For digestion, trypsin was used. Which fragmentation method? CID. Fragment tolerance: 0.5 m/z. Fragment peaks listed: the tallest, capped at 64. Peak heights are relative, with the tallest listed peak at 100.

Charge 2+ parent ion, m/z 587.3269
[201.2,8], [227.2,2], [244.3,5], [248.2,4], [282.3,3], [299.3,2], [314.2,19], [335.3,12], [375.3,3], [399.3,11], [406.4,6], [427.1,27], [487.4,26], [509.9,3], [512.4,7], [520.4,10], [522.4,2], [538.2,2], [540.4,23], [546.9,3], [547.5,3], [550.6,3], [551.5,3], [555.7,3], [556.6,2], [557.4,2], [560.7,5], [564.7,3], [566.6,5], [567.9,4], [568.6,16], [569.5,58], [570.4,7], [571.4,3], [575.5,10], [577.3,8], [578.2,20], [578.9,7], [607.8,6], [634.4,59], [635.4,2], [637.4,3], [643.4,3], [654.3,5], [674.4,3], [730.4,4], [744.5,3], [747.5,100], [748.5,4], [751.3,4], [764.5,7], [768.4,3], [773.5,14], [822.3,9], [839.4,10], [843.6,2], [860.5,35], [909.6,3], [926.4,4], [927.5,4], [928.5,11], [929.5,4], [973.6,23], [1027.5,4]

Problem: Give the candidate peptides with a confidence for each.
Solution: AELILNNASTK
Assignment confidence: 0.99

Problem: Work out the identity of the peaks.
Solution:
- 201.2: b2
- 248.2: y2
- 314.2: b3
- 335.3: y3
- 399.3: a4
- 406.4: y4
- 427.1: b4
- 487.4: y9++
- 512.4: a5
- 520.4: y5
- 522.4: b5-H2O
- 540.4: b5
- 578.2: parent-H2O++
- 634.4: y6
- 635.4: y6 isotope
- 637.4: b6-NH3
- 730.4: y7-NH3
- 747.5: y7
- 748.5: y7 isotope
- 768.4: b7
- 839.4: b8
- 843.6: y8-NH3
- 860.5: y8
- 909.6: b9-NH3
- 973.6: y9